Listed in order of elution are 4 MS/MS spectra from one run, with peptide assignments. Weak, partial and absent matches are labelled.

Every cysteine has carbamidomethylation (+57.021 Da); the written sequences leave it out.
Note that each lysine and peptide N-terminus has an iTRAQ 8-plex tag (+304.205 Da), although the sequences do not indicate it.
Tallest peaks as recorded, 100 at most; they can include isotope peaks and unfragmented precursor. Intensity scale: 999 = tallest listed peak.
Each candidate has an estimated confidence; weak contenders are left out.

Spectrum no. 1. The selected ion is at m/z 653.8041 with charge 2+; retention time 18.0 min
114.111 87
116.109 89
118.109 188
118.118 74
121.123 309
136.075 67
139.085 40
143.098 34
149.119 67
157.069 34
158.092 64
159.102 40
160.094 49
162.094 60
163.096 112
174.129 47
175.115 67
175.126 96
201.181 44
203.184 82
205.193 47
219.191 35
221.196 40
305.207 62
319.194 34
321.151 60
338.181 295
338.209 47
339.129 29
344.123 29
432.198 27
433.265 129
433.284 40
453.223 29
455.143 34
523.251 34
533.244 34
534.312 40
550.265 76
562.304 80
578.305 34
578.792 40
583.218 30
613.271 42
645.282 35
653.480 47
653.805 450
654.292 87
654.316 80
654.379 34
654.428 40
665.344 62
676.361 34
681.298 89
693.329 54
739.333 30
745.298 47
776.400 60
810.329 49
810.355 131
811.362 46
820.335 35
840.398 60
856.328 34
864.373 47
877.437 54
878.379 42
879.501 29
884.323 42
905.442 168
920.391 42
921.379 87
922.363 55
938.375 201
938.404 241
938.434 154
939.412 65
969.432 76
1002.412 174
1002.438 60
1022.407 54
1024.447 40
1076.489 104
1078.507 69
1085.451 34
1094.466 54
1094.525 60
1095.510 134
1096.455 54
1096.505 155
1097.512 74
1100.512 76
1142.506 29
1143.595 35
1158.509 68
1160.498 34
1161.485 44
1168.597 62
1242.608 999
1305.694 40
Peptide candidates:
- QEMM[+15.9949]EYR: tentative
- QEM[+15.9949]MEYR: tentative
Measured neutral mass: 1305.594 Da
Assignments, assuming the first:
m/z 114.111: reporter
m/z 116.109: reporter
m/z 118.109: reporter
m/z 118.118: reporter
m/z 121.123: reporter
m/z 136.075: imm(Y)
m/z 158.092: y1-NH3
m/z 321.151: y2-NH3
m/z 338.181: y2
m/z 433.265: b1
m/z 534.312: a2
m/z 550.265: y4-CH4SO
m/z 562.304: b2
m/z 645.282: p-NH3++
m/z 653.805: p++
m/z 681.298: y5-CH4SO
m/z 745.298: y5
m/z 840.398: b4
m/z 856.328: y6-H2O
m/z 969.432: b5

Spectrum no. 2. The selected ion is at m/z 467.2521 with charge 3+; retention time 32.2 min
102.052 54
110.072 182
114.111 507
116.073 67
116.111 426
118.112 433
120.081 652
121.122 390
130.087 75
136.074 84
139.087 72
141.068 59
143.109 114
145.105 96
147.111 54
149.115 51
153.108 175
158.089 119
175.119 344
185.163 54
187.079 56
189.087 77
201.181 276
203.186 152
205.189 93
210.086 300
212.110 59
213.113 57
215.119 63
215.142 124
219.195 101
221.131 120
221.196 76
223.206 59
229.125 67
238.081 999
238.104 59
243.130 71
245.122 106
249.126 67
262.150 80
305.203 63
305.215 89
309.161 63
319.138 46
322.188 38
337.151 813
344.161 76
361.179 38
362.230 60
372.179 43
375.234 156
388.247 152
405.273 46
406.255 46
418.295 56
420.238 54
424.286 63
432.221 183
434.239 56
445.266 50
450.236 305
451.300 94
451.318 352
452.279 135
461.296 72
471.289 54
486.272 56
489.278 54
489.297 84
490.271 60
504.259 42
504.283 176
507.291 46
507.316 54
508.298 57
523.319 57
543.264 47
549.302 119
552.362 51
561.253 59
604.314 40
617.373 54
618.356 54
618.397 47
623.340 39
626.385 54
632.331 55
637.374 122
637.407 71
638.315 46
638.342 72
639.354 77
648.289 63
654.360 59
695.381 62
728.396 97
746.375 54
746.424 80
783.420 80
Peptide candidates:
- TTFEIEISR: fairly confident
Calculated monoisotopic mass: 1398.7661 Da | Bonds covered: 7 of 8 | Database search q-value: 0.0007 | Measured neutral mass: 1398.734 Da
Assignments:
m/z 114.111: reporter
m/z 116.111: reporter
m/z 118.112: reporter
m/z 121.122: reporter
m/z 175.119: y1
m/z 245.122: y2-NH3
m/z 262.150: y2
m/z 305.215: cleaved tag
m/z 375.234: y3
m/z 406.255: b1
m/z 486.272: y4-H2O
m/z 489.297: b2-H2O
m/z 504.283: y4
m/z 507.316: b2
m/z 617.373: y5
m/z 626.385: a3
m/z 728.396: y6-H2O
m/z 783.420: b4

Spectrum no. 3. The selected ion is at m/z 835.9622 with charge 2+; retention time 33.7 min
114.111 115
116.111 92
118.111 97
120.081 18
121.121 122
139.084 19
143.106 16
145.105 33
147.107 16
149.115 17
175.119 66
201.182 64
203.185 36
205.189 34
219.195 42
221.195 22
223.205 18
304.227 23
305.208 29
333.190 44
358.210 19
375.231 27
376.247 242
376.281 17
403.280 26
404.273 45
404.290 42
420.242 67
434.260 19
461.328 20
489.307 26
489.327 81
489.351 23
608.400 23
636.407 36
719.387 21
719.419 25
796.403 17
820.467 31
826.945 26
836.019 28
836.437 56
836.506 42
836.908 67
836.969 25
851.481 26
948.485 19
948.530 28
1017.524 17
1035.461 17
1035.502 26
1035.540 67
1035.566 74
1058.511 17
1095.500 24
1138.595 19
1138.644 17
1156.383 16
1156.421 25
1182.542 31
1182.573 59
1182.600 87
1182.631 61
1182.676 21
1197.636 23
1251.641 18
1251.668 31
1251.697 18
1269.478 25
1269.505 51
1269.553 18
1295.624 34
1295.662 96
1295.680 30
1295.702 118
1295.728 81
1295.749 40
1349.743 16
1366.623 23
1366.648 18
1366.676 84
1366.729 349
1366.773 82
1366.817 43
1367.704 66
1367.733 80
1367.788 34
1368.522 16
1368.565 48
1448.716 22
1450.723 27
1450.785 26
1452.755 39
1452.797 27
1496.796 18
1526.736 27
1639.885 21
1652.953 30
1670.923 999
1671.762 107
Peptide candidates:
- ALFSQTSSAVSLR: confident
Calculated monoisotopic mass: 1669.9306 Da | Bonds covered: 7 of 12 | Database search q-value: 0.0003 | Measured neutral mass: 1669.910 Da
Assignments:
m/z 114.111: reporter
m/z 116.111: reporter
m/z 118.111: reporter
m/z 121.121: reporter
m/z 175.119: y1
m/z 358.210: y3-NH3
m/z 375.231: y3
m/z 376.247: b1
m/z 489.327: b2
m/z 608.400: a3
m/z 636.407: b3
m/z 820.467: y8
m/z 851.481: b5
m/z 1017.524: y10-H2O
m/z 1035.540: y10
m/z 1182.600: y11
m/z 1197.636: b9
m/z 1295.702: y12
m/z 1366.729: b11-NH3
m/z 1496.796: b12
m/z 1670.923: p

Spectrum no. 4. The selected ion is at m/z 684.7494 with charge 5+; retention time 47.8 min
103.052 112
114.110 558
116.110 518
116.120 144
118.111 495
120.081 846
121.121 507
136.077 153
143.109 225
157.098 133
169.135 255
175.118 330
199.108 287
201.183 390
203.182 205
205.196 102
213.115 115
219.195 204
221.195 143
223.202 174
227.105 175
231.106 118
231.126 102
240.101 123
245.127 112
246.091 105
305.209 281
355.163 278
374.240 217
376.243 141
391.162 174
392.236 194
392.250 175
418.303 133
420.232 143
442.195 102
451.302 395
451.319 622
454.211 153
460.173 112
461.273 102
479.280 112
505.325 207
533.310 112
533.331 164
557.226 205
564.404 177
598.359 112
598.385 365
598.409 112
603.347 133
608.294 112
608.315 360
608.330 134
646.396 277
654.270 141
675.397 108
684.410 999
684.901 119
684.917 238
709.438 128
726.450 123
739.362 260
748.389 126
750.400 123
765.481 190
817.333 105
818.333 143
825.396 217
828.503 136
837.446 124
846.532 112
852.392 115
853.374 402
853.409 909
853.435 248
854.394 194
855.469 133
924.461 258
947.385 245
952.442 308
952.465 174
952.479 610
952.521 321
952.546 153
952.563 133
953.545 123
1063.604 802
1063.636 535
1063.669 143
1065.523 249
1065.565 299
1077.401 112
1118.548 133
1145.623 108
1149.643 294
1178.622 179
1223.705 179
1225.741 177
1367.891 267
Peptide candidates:
- SSEMNVLIPTEGGDFNEFPVPEQFK: confident
Calculated monoisotopic mass: 3418.7216 Da | Bonds covered: 12 of 24 | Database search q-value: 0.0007 | Measured neutral mass: 3418.711 Da
Assignments:
m/z 114.110: reporter
m/z 116.110: reporter
m/z 116.120: reporter
m/z 118.111: reporter
m/z 121.121: reporter
m/z 392.250: b1
m/z 451.319: y1
m/z 461.273: b2-H2O
m/z 479.280: b2
m/z 598.385: y2
m/z 608.315: b3
m/z 726.450: y3
m/z 739.362: b4
m/z 853.409: b5
m/z 952.465: b6
m/z 952.546: y5
m/z 953.545: y5 iso1
m/z 1065.565: b7
m/z 1178.622: b8

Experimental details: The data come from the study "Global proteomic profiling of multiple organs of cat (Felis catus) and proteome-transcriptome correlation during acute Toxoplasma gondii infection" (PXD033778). Sample organism: Felis catus. Conditions of this sample: time: 7 days post-infection. Proteolysis: trypsin. MS/MS acquired on TripleTOF 5600.